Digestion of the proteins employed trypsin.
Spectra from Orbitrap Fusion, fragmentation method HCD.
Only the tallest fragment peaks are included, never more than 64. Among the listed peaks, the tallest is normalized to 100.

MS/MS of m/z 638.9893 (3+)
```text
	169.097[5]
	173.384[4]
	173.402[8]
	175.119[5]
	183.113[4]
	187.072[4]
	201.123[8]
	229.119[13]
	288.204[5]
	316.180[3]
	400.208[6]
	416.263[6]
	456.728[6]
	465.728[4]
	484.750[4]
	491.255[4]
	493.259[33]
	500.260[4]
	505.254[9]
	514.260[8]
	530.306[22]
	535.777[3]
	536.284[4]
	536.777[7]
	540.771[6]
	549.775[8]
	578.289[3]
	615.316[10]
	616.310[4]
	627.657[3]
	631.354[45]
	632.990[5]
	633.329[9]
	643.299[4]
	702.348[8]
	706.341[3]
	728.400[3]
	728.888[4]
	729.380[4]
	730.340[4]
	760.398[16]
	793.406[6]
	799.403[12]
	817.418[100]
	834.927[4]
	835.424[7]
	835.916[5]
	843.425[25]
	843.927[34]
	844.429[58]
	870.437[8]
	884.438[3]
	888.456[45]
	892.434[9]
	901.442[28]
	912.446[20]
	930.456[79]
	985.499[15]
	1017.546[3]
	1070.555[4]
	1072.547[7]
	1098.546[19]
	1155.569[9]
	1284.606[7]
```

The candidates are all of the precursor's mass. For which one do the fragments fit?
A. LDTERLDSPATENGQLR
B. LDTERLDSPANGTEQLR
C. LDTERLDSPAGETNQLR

Answer: C

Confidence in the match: confident
Fragment matches: 817.418 is y7, 930.456 is b8, 844.429 is y15++ iso1, 888.456 is y8, 631.354 is y5, 843.927 is y15++, 493.259 is y9++, 901.442 is y16++, 843.425 is b7, 530.306 is y4, 912.446 is b8-H2O, 1098.546 is b10, 760.398 is y6, 985.499 is y9, 229.119 is b2, 799.403 is y7-H2O, 615.316 is b5, 1155.569 is b11, 633.329 is p-H2O+++ iso1, 892.434 is y16-H2O++, 505.254 is b9-H2O++, 514.260 is b9++, 870.437 is y8-H2O, 201.123 is a2, 549.775 is b10++, 1284.606 is b12, 835.424 is y15-H2O++ iso1, 1072.547 is y10, 536.777 is y10++, 793.406 is y14++, 540.771 is b10-H2O++, 456.728 is b8-H2O++, 416.263 is y3, 400.208 is y7-H2O++, 175.119 is y1, 169.097 is int. PA, 288.204 is y2, 632.990 is p-H2O+++, 465.728 is b8++, 187.072 is int. GE, 1070.555 is a10, 834.927 is y15-H2O++, 728.888 is y13++, 484.750 is y9-NH3++, 578.289 is b11++, 728.400 is b6, 316.180 is y5++